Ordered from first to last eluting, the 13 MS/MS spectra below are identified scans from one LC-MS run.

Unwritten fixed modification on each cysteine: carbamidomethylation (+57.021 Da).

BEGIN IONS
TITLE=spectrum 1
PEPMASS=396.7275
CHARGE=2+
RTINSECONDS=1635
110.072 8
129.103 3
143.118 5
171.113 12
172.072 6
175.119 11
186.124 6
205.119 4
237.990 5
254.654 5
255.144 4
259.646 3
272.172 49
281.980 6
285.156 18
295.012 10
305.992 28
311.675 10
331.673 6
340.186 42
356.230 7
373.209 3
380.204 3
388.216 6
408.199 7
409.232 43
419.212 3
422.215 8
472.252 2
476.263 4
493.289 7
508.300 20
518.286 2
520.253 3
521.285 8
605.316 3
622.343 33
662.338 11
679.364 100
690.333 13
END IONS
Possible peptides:
1) IGNVHPR, very high
PTMs: none
Molecular formula: C34H57N13O9
Cleavages seen: 6 of 6
Protein match: SHC-transforming protein 4 (SHC4, Q6S5L8)
Taxon: Homo sapiens
Order taken from the database: none
Interpreted peaks: immonium H 110.072, a2 143.118, b2 171.113, int GN 172.072, y1 175.119, y4^2 254.654, y2-NH3 255.144, y2 272.172, b3 285.156, y5^2 311.675, y6-NH3^2 331.673, y6^2 340.186, precursor-NH3^2 388.216, int GNVH 408.199, y3 409.232, a5 493.289, y4 508.300, b5 521.285, y5-NH3 605.316, y5 622.343, y6-NH3 662.338, y6 679.364

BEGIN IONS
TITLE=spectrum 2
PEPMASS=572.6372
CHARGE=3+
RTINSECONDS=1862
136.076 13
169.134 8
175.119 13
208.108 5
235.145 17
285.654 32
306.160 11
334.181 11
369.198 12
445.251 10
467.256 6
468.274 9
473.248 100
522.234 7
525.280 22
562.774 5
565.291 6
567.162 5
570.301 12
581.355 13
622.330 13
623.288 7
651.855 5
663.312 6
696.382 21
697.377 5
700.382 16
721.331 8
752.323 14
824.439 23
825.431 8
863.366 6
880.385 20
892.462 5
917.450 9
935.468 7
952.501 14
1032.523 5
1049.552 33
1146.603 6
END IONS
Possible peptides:
1) RSGTAPPPQQDLVGHR, very high
PTMs: none
Molecular formula: C72H118N26O23
Cleavages seen: 10 of 15
Protein match: SHC-transforming protein 4 (SHC4, Q6S5L8)
Taxon: Homo sapiens
Order taken from the database: R1-A5, G14-H15
Interpreted peaks: y1 175.119, b6^2 285.654, b7^2 334.181, y3 369.198, a5 445.251, y4 468.274, b5 473.248, y9^2 525.280, y10-NH3^2 565.291, b6 570.301, y5 581.355, y11^2 622.330, int PPPQQD 663.312, y6 696.382, y7 824.439, b9 892.462, y8-NH3 935.468, y8 952.501, y9-NH3 1032.523, y9 1049.552, y10 1146.603

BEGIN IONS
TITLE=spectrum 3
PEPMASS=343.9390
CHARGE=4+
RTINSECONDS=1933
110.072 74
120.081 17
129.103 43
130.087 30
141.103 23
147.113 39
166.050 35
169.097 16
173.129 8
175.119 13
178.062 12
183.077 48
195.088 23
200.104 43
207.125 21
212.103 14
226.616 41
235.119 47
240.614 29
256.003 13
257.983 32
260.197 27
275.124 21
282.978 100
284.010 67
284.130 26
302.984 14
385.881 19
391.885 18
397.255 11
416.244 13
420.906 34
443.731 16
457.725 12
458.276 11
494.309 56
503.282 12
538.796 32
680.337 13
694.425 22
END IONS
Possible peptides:
1) AQPASSHSLPHIK, very high
PTMs: none
Molecular formula: C60H97N19O18
Cleavages seen: 9 of 12
Protein match: SHC-transforming protein 4 (SHC4, Q6S5L8)
Taxon: Homo sapiens
Order taken from the database: A1-Q2, S8-L9
Interpreted peaks: immonium H 110.072, y1-H2O 129.103, y1-NH3 130.087, y1 147.113, b2-NH3 183.077, b2 200.104, y2 260.197, y11^3 391.885, y3 397.255, y7^2 416.244, y4 494.309, y9^2 503.282, y10^2 538.796, y6 694.425

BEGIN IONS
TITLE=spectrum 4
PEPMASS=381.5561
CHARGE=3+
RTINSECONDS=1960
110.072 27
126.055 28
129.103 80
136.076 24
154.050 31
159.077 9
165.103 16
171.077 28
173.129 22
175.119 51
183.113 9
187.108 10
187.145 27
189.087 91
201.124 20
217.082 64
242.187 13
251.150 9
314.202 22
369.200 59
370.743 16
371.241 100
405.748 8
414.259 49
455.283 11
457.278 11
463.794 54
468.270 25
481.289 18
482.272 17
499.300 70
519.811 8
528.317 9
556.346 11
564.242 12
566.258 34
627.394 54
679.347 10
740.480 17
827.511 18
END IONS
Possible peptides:
1) SEVSLKQPVR, very high
PTMs: none
Molecular formula: C49H87N15O16
Cleavages seen: 8 of 9
Protein match: SHC-transforming protein 4 (SHC4, Q6S5L8)
Taxon: Homo sapiens
Order taken from the database: P8-V9
Interpreted peaks: int SL-CO 173.129, y1 175.119, int SL-H2O 183.113, int VS 187.108, a2 189.087, int SL 201.124, b2 217.082, int LK 242.187, y5^2 314.202, y6^2 370.743, y3 371.241, y7-NH3^2 405.748, y7^2 414.259, y8-NH3^2 455.283, int SLKQ 457.278, y8^2 463.794, y4-H2O 481.289, y4-NH3 482.272, y4 499.300, y9^2 528.317, y5 627.394, y6 740.480, y7 827.511

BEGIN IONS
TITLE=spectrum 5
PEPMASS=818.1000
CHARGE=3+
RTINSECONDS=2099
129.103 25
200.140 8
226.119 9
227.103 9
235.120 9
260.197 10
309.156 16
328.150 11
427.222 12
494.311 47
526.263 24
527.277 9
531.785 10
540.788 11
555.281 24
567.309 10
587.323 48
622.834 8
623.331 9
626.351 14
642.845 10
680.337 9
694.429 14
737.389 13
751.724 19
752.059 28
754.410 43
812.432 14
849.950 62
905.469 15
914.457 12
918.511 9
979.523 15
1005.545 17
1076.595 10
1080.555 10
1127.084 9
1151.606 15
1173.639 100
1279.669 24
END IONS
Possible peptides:
1) KAPETVQPGATAQPASSHSLPHIK, high
PTMs: none
Molecular formula: C107H174N32O34
Cleavages seen: 14 of 23
Protein match: SHC-transforming protein 4 (SHC4, Q6S5L8)
Taxon: Homo sapiens
Order taken from the database: K1-A2, P3-T5, P8-A10, S17-H18, S19-L20, P21-H22, I23-K24
Interpreted peaks: y1-H2O 129.103, b2 200.140, int QP 226.119, int PE 227.103, int PH 235.120, y2 260.197, int PET 328.150, int PETV 427.222, y4 494.311, int PGATAQ 526.263, b5 527.277, b11-H2O^2 531.785, b11^2 540.788, int PETVQ 555.281, b12-H2O^2 567.309, y11^2 587.323, b6 626.351, y12-NH3^2 642.845, y6 694.429, y14^2 737.389, y22^3 751.724, y22^3 isotope 752.059, b7 754.410, precursor-NH3^3 812.432, y17^2 849.950, y18-NH3^2 905.469, b19-H2O^2 914.457, y8 918.511, b10 979.523, y9 1005.545, y10 1076.595, y22^2 1127.084, b12 1151.606, y11 1173.639, b13 1279.669

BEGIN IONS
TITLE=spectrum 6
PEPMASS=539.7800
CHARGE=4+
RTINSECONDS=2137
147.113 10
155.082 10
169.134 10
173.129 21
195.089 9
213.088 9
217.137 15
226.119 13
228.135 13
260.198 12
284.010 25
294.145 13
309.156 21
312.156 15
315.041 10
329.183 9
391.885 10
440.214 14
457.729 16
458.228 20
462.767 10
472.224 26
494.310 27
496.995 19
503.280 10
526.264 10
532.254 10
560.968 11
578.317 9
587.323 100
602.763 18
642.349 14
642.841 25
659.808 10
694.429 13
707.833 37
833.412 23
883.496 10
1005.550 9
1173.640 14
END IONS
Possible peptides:
1) ETVQPGATAQPASSHSLPHIK, high
PTMs: none
Molecular formula: C93H150N28O31
Cleavages seen: 7 of 20
Protein match: SHC-transforming protein 4 (SHC4, Q6S5L8)
Taxon: Homo sapiens
Order taken from the database: E1-Q4, P5-Q10, P11-A12, S13-H15, S16-L17, P18-H19
Interpreted peaks: y1 147.113, int PG 155.082, b2-H2O 213.088, int QP 226.119, int VQ 228.135, y2 260.198, b3-H2O 312.156, int TVQ 329.183, y11^3 391.885, b4-H2O 440.214, b4 458.228, y4 494.310, y9^2 503.280, int PGATAQ 526.264, y11-H2O^2 578.317, y11^2 587.323, y12-H2O^2 642.349, y12-NH3^2 642.841, y6 694.429, y9 1005.550, y11 1173.640

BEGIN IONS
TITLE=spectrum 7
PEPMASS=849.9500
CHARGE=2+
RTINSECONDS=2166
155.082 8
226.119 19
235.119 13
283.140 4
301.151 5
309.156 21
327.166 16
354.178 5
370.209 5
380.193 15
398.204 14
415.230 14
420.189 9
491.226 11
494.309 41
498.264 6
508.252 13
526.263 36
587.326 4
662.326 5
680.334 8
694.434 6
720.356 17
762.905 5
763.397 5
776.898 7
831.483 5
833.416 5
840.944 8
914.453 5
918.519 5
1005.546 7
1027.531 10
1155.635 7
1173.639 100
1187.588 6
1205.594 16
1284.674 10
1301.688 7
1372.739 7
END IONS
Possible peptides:
1) PGATAQPASSHSLPHIK, very high
PTMs: none
Molecular formula: C74H119N23O23
Cleavages seen: 11 of 16
Protein match: SHC-transforming protein 4 (SHC4, Q6S5L8)
Taxon: Homo sapiens
Order taken from the database: P1-G2, P7-A8, H11-L13, P14-H15
Interpreted peaks: b2 155.082, b3 226.119, int PH 235.119, int TAQ-H2O 283.140, int TAQ 301.151, b4-H2O 309.156, b4 327.166, a5 370.209, b5-H2O 380.193, b5 398.204, y4 494.309, a6 498.264, b6-H2O 508.252, b6 526.263, y11^2 587.326, b15^2 720.356, b16^2 776.898, y7 831.483, precursor-H2O^2 840.944, y8 918.519, y9 1005.546, y11-H2O 1155.635, y11 1173.639, b13-H2O 1187.588, b13 1205.594, y12-NH3 1284.674, y12 1301.688, y13 1372.739

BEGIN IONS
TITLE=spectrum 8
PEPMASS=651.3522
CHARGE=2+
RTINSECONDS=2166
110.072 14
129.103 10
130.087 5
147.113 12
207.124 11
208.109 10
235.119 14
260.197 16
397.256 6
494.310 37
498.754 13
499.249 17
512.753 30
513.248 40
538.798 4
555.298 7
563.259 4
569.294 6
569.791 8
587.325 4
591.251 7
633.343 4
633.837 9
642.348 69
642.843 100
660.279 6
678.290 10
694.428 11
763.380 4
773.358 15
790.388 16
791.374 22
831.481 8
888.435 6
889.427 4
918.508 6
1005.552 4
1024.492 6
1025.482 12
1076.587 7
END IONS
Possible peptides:
1) QPASSHSLPHIK, very high
PTMs: none
Molecular formula: C57H92N18O17
Cleavages seen: 10 of 11
Protein match: SHC-transforming protein 4 (SHC4, Q6S5L8)
Taxon: Homo sapiens
Order taken from the database: S7-L8
Interpreted peaks: immonium H 110.072, y1-H2O 129.103, y1-NH3 130.087, y1 147.113, int PH-CO 207.124, b2-H2O 208.109, int PH 235.119, y2 260.197, y3 397.256, y4 494.310, b10-H2O^2 512.753, b10-NH3^2 513.248, y10^2 538.798, b11-H2O^2 569.294, b11-NH3^2 569.791, y11^2 587.325, b6-NH3 591.251, precursor-H2O^2 642.348, precursor-NH3^2 642.843, b7-NH3 678.290, y6 694.428, b8-H2O 790.388, b8-NH3 791.374, y7 831.481, y8 918.508, y9 1005.552, b10-H2O 1024.492, b10-NH3 1025.482, y10 1076.587

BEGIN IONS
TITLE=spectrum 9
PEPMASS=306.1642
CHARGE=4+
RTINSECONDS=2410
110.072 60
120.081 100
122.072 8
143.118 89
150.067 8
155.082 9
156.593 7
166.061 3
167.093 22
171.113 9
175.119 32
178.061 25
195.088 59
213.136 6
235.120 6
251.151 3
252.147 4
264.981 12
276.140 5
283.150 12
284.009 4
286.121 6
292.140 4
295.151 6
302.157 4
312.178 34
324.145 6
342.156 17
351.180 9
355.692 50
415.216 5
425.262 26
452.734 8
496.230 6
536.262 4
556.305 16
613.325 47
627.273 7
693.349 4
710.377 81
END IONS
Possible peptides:
1) GLFGHPGMLHR, very high
PTMs: none
Molecular formula: C55H84N18O12S
Cleavages seen: 9 of 10
Protein match: SHC-transforming protein 4 (SHC4, Q6S5L8)
Taxon: Homo sapiens
Order taken from the database: G1-L2
Interpreted peaks: immonium H 110.072, immonium F 120.081, a2 143.118, int PG 155.082, y2^2 156.593, int GH-CO 167.093, b2 171.113, y1 175.119, int GH 195.088, y3^2 213.136, int HP 235.120, int LH 251.151, y7^3 283.150, int PGM 286.121, int GHP 292.140, y2-NH3 295.151, y8^3 302.157, y2 312.178, int FGH 342.156, y9^3 351.180, y6^2 355.692, y3 425.262, y8^2 452.734, int PGMLH 536.262, y4 556.305, y5 613.325, y6-NH3 693.349, y6 710.377

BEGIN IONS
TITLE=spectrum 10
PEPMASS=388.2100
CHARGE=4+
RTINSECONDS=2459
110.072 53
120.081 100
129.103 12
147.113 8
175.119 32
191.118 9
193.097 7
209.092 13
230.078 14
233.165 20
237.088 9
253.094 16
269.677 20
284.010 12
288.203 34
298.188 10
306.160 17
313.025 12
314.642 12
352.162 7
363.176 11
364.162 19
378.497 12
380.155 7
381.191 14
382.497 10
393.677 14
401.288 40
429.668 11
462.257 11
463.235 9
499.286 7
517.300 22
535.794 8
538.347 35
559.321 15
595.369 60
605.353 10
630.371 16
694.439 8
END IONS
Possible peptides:
1) KDHVFDNVGHLIR, high
PTMs: none
Molecular formula: C69H108N22O19
Cleavages seen: 9 of 12
Protein match: SHC-transforming protein 4 (SHC4, Q6S5L8)
Taxon: Homo sapiens
Order taken from the database: K1-H3, D6-N7
Interpreted peaks: immonium H 110.072, immonium F 120.081, y1 175.119, int DN 230.078, int DH 253.094, y4^2 269.677, y2 288.203, y5^2 298.188, int DHV 352.162, b3-H2O 363.176, b3-NH3 364.162, b3 381.191, y3 401.288, y8^2 462.257, b4-NH3 463.235, y9^2 535.794, y4 538.347, y5 595.369, y6 694.439

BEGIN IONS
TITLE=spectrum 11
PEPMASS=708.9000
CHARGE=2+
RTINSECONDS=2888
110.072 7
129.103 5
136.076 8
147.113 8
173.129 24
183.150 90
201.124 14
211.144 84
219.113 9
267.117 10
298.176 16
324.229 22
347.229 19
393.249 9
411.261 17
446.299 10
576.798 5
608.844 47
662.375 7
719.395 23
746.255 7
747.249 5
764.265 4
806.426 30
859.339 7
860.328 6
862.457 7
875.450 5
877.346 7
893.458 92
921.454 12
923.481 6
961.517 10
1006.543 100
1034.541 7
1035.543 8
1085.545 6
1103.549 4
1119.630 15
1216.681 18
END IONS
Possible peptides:
1) SLPIISSGSEVSLK, very high
PTMs: none
Molecular formula: C62H109N15O22
Cleavages seen: 10 of 13
Protein match: SHC-transforming protein 4 (SHC4, Q6S5L8)
Taxon: Homo sapiens
Order taken from the database: S1-L2, S9-E10, S12-L13
Interpreted peaks: y1-H2O 129.103, y1 147.113, a2 173.129, int LP-CO 183.150, b2 201.124, int LP 211.144, b3 298.176, int LPI 324.229, y3 347.229, b4-H2O 393.249, b4 411.261, y4 446.299, y12^2 608.844, y6 662.375, y7 719.395, y8 806.426, y9-H2O 875.450, y9 893.458, y10 1006.543, y11 1119.630, y12 1216.681

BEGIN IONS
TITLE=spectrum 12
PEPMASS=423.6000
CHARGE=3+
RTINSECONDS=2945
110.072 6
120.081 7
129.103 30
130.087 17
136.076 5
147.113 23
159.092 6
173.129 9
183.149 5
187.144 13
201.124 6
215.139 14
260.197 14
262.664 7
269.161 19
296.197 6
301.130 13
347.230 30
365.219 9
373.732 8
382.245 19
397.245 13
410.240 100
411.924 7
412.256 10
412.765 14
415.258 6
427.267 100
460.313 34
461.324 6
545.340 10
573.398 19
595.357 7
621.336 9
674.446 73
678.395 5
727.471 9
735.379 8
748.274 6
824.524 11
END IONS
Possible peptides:
1) KLANPATLLSLK, high
PTMs: none
Molecular formula: C58H105N15O16
Cleavages seen: 8 of 11
Protein match: SHC-transforming protein 4 (SHC4, Q6S5L8)
Taxon: Homo sapiens
Order taken from the database: K1-N4
Interpreted peaks: y1-H2O 129.103, y1-NH3 130.087, y1 147.113, int LS-CO 173.129, int TL-CO 187.144, int LS 201.124, int TL 215.139, y2 260.197, b5^2 262.664, b3-NH3 296.197, y3 347.230, b4-NH3 410.240, y8-H2O^2 412.765, int TLLS 415.258, b4 427.267, y4 460.313, y5 573.398, b6 595.357, y6 674.446, b7-H2O 678.395, y7-H2O 727.471, y8-H2O 824.524

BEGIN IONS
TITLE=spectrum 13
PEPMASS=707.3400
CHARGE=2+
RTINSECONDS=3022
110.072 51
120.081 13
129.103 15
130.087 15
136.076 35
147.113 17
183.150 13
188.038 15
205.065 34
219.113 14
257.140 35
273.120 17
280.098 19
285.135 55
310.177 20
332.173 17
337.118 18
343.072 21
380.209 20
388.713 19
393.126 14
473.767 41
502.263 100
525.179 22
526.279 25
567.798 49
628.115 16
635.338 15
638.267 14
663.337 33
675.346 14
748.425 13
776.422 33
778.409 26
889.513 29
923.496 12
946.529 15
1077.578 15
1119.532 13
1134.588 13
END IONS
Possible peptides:
1) HFLQHLLGMGM(ox)N, very high
PTMs: oxidation on M11
Molecular formula: C62H96N18O16S2
Cleavages seen: 8 of 11
Protein match: SHC-transforming protein 4 (SHC4, Q6S5L8)
Taxon: Homo sapiens
Order taken from the database: H1-F2, L3-Q4, M11-N12
Interpreted peaks: immonium H 110.072, immonium F 120.081, int GM(ox) 205.065, a2 257.140, y3-CH4SO 273.120, y2 280.098, b2 285.135, y3 337.118, b3-H2O 380.209, b6^2 388.713, int GMGM(ox) 393.126, b8^2 473.767, y5 525.179, b4 526.279, b10^2 567.798, a5 635.338, y6 638.267, b5 663.337, precursor-CH4SO^2 675.346, a6 748.425, b6 776.422, b7 889.513, b8 946.529, b9 1077.578, b10 1134.588

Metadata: In terms of species, the sample is from Homo sapiens. Ions fragmented via HCD.